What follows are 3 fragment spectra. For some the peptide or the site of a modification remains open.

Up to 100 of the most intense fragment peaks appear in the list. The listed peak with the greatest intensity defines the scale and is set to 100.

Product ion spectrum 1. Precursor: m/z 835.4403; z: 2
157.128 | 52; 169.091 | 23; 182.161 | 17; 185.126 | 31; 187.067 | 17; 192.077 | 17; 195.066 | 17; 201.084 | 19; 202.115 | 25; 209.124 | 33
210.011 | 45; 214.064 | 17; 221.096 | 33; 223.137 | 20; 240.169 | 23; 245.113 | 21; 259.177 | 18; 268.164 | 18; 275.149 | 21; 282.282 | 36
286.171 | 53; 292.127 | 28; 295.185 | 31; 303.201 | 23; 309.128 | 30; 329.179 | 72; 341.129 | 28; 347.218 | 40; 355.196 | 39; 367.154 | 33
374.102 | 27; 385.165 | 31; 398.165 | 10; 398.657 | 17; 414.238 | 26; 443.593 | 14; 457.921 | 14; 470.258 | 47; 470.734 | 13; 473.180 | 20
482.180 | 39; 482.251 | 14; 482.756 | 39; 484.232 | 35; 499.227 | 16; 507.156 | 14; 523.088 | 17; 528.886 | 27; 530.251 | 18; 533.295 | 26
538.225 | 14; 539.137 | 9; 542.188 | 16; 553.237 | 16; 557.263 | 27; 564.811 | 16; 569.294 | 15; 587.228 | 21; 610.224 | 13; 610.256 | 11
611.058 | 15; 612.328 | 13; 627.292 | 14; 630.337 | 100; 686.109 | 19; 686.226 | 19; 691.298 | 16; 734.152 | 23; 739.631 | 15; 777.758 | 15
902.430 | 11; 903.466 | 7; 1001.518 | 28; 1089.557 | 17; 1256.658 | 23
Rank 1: ALTQPASVSANPGETVK (0.99)
Elemental formula: C71H120N20O26 | Calculated monoisotopic mass: 1668.8683 Da | Matched intensity: 29%
Annotation: 630.34 is y6, 286.17 is b3, 157.13 is a2, 347.22 is y3, 355.20 is int PASV, 484.23 is int PGETV, 185.13 is b2, 385.17 is int PGET, 1001.52 is y10, 414.24 is b4, 533.30 is y5, 1256.66 is y13, 268.16 is b3-H2O, 612.33 is y6-H2O, 902.43 is y9, 398.17 is int NPGE

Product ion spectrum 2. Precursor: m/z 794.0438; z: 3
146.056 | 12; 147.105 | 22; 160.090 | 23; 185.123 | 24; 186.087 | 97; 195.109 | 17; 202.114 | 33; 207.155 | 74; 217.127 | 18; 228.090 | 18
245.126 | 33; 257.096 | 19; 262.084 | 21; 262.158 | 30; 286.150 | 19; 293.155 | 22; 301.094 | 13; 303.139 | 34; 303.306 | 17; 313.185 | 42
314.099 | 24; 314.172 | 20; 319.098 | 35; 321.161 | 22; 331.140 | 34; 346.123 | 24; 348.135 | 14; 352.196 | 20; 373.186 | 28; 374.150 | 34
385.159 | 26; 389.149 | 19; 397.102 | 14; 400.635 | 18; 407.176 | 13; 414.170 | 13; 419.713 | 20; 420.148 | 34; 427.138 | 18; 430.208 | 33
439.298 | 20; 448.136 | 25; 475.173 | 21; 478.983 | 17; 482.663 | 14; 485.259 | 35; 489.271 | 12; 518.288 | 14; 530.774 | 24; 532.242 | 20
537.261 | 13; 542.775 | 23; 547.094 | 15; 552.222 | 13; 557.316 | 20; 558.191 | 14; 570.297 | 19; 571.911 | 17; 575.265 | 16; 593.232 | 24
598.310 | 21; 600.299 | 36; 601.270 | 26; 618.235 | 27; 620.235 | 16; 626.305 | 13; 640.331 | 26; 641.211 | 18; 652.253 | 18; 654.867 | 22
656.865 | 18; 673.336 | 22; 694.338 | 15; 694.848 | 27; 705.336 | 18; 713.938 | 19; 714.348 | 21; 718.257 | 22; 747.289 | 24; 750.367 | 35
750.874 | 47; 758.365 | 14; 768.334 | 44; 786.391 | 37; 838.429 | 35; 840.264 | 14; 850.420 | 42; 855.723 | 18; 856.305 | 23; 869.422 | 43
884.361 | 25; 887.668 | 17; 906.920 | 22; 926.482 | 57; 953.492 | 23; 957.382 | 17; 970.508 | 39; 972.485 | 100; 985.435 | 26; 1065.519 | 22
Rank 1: C(cam)SGEPFQAITSDDSGRIYAFR as its M+3 isotope (0.90)
Elemental formula: C102H153N29O35S | Calculated monoisotopic mass: 2376.0805 Da | Matched intensity: 15% | Taxon: Gallus gallus
Annotation: 972.49 is y17++, 750.87 is y13++, 850.42 is y15++, 786.39 is y14++, 600.30 is y10++, 485.26 is y8++, 694.85 is y12++ 13C, 542.78 is y9++, 1065.52 is y19++, 694.34 is y12++

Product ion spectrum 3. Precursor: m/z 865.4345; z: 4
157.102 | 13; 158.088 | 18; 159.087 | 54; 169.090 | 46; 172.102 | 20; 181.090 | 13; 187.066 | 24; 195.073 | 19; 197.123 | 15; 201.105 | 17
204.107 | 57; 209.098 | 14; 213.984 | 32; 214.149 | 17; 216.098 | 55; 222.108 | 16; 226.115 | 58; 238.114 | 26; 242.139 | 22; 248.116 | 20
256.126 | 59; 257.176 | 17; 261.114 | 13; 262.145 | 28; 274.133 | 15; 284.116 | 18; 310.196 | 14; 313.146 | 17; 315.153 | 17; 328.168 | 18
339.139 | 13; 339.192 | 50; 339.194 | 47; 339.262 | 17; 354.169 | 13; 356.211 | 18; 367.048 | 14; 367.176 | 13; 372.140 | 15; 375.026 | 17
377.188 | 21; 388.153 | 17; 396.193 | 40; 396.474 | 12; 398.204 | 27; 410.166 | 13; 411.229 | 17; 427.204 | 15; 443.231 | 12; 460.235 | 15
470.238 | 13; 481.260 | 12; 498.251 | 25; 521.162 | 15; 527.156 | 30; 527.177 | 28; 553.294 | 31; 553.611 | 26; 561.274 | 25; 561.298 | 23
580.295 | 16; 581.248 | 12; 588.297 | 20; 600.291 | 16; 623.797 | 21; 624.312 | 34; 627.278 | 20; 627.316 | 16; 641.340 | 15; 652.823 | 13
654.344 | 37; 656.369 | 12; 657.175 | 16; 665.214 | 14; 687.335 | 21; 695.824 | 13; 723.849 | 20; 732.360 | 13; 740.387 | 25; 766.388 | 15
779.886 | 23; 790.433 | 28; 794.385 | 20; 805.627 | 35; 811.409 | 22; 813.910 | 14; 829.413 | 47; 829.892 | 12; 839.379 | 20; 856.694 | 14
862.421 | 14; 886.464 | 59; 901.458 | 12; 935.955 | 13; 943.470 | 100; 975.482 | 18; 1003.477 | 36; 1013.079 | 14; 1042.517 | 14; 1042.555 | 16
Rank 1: RPAEVTWYKN(deam)GSPVAAAAATTATTVGPEVVAESR (0.75); alternatively anything else (0.25)
Annotation: 943.47 is y9, 256.13 is int ATT-H2O, 886.46 is y8, 159.09 is imm(W), 829.41 is b15++, 339.19 is int PVAA, 654.34 is b6, 1003.48 is b8, 624.31 is b18+++, 553.29 is b5, 262.15 is y2, 498.25 is int PAEVT, 561.30 is y5, 623.80 is b10++, 687.34 is b12-NH3++, 158.09 is y1-NH3, 975.48 is a8, 284.12 is int GPE, 1042.56 is y10, 274.13 is int ATT, 935.96 is b18++, 695.82 is b12++, 901.46 is y19++

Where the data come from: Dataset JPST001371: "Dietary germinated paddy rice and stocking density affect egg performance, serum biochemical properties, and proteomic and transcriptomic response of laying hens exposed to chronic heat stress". Organism(s): Gallus gallus. Cleaved with trypsin.